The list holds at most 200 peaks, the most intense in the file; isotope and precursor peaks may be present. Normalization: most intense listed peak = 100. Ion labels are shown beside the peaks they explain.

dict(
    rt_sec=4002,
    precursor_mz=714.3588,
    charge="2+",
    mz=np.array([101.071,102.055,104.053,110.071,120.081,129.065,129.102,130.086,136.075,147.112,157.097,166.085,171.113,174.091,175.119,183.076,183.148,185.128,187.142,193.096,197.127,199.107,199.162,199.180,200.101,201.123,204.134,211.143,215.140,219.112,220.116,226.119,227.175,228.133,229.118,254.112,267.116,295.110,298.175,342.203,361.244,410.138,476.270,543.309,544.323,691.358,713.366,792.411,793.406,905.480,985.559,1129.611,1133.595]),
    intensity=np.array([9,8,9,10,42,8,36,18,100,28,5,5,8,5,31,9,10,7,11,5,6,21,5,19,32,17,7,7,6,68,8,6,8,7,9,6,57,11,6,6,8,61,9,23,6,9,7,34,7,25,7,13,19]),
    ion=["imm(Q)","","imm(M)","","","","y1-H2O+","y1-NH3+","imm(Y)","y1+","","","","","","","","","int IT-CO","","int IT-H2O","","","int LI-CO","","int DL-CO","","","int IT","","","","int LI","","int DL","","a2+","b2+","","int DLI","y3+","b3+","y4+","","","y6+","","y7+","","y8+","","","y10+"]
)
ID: YMDLITSQDTLK (0.99)
Formula: C62H102N14O22S
Calculated mass: 1426.7014 Da
Precursor error: +1.2 ppm
Share of listed intensity explained: 57%
Bonds covered: 8 of 11
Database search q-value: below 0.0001
Organism: Phaeocystis antarctica
Observed mass: 1426.703 Da
Order taken from the database: Y1-M2, S7-Q8, T10-L11

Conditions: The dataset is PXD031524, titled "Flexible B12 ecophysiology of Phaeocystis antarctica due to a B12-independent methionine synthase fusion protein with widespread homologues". The origin of the sample is Phaeocystis antarctica. Peptides were generated by digestion with trypsin. Instrument of acquisition: Q Exactive.